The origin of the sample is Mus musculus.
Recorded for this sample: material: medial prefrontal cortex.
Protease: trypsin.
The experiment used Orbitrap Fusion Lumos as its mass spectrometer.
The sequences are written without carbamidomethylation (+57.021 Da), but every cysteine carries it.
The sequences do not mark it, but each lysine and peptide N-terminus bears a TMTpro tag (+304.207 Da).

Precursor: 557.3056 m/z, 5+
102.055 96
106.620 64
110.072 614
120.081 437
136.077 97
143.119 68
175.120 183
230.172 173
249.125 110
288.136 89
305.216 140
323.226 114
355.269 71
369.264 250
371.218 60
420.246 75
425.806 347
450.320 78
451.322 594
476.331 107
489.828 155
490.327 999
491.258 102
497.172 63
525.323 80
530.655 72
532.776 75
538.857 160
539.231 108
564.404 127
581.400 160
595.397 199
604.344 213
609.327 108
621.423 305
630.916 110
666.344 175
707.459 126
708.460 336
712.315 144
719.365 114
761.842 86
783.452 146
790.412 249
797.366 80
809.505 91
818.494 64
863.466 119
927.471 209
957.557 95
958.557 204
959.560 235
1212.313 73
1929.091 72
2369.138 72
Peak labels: imm(E) = 102.055, imm(H) = 110.072, y1 = 175.120, whole tag = 305.216, b1 2+ = 369.264, b2 2+ = 425.806, b3 2+ = 490.327, y4 = 491.258, y9 2+ = 532.776, b4 2+ = 538.857, b5 2+ = 595.397, y5 = 604.344, b6 2+ = 630.916, y12 2+ = 712.315, y6 = 719.365, y13 2+ = 761.842, y7 = 790.412, y14 2+ = 797.366, y8 = 927.471
Suggested sequence: KLEPLAVDEDHHADLTQSR (99%)
Modified residues: only the fixed ones
Elemental formula: C108[13C]14H198N30[15N]4O39
Calculated mass: 2781.4907 Da
Intensity explained: 46%
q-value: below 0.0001
Species: Mus musculus
Neutral mass: 2781.492 Da
Stretches of unproven order: D8-D10, T16-S18